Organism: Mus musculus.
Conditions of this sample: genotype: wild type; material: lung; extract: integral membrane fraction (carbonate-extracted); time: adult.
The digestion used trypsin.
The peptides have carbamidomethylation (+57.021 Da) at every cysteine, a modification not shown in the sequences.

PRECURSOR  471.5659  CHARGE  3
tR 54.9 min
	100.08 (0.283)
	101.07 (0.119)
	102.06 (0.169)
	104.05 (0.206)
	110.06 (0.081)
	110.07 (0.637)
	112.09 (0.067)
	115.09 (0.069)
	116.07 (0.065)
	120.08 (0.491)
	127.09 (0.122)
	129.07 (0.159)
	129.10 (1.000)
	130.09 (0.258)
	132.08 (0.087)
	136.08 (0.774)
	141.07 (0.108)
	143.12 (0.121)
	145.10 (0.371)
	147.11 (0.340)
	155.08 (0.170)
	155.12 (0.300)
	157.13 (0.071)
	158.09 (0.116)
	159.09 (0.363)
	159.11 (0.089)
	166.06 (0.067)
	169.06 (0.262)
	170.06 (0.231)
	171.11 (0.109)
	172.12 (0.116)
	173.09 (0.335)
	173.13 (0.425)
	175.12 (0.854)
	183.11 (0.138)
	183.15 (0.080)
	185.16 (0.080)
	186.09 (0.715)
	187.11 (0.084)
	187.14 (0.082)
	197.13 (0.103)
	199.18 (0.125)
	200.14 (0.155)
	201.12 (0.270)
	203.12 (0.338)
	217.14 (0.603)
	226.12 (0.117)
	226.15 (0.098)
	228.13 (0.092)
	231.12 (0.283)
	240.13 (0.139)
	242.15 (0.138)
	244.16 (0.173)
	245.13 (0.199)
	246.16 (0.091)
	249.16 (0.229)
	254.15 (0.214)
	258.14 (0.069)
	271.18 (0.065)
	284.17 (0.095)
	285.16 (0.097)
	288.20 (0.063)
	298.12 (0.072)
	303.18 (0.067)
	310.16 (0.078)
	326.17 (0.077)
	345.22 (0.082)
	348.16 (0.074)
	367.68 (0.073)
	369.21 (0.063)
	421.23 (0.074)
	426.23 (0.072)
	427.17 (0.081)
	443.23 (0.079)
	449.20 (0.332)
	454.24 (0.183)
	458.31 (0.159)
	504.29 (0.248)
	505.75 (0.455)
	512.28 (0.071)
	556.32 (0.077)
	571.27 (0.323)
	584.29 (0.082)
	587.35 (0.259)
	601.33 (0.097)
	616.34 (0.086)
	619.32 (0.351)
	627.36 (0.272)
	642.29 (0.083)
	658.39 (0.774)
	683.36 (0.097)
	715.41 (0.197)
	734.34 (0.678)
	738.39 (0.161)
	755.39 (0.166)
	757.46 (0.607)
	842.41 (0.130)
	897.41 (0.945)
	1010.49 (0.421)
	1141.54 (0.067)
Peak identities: y1 +R = 175.12, y4 +SNK = 504.29, y5 +D = 619.32, y5(2+) = 310.16, y6 +D = 734.34, y6(2+) = 367.68, y7 +Y = 897.41, y7(2+) = 449.20, y8 +L = 1010.49, y8(2+) = 505.75, y9(2+) +M = 571.27, b2 +AT = 173.09, y1-NH3 = 158.09, b2-H2O = 155.08, b3-H2O = 254.15, a2 = 145.10, a3 = 244.16, imm(M) = 104.05, imm(R-NH3) = 112.09, imm(Y) = 136.08
Possible peptides:
  ATVMLYDDSNKR [99%]
PTMs: none
Molecular formula: C59H97N17O21S
Bonds covered: 8 of 11
Species: Mus musculus
Measured neutral mass: 1411.676 Da
Residues the ladder does not order: A1-T2, S9-K11